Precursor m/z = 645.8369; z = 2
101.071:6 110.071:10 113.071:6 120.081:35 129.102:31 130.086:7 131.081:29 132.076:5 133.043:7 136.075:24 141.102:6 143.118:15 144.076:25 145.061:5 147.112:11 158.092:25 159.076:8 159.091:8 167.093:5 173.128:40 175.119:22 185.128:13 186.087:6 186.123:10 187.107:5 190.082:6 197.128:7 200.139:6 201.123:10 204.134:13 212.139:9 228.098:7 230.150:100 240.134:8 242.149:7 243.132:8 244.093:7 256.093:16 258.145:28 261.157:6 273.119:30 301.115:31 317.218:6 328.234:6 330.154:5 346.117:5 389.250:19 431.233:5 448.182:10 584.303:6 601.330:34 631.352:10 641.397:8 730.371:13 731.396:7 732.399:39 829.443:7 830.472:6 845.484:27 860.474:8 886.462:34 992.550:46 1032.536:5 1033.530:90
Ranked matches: {"[Carbamidomethyl]-TVFGVEPDLTR": "fair, 80%"}
Ion assignments:
230.150  a2
1033.530  y9
120.081  immonium F
601.330  y5
886.462  y8
131.081  a1
258.145  b2
158.092  y1-NH3
175.119  y1
389.250  y3
730.371  y6
159.076  b1
240.134  b2-H2O
829.443  y7
584.303  y5-NH3

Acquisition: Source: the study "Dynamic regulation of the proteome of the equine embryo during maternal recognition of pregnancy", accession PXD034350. Origin (species): Equus caballus. Sample conditions: material: embryo (conceptus). Cleavage enzyme: trypsin. These are HCD spectra acquired on Q Exactive HF.